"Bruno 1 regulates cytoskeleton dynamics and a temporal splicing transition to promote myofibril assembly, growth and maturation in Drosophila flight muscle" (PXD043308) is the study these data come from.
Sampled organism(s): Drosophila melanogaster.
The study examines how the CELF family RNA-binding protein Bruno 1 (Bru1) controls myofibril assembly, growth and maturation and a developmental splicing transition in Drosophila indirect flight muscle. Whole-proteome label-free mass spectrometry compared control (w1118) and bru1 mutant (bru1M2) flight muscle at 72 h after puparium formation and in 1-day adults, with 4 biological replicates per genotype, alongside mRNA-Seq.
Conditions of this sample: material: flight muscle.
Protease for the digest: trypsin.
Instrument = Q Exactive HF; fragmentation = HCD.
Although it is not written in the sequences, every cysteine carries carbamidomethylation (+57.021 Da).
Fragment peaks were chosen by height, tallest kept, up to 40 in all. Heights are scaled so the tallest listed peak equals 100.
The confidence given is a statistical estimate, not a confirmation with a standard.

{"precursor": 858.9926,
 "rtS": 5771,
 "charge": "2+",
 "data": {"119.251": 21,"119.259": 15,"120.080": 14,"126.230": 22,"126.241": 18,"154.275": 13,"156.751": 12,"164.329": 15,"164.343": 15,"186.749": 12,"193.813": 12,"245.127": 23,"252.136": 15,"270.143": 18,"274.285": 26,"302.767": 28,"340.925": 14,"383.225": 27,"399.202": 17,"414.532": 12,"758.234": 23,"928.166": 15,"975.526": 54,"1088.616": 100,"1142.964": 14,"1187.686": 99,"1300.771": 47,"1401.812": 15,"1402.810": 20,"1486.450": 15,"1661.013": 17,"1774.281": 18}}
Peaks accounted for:
immonium F: 120.080
b2: 245.127
internal-PAT-H2O: 252.136
internal-PAT: 270.143
b4-H2O: 399.202
y9: 975.526
y10: 1088.616
y11: 1187.686
y12: 1300.771
y13: 1401.812
y13 M+1: 1402.810
Call: FPATLVLDSMVAALLR
ID confidence: 0.90
Also possible: nothing close
Modifications: none
Bonds covered: 6 of 15
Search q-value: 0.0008
Protein: Methylthioribose-1-phosphate isomerase (CG11334, Q9V9X4)
Location: 227-242
Residues the ladder does not order: F1-P2, D8-R16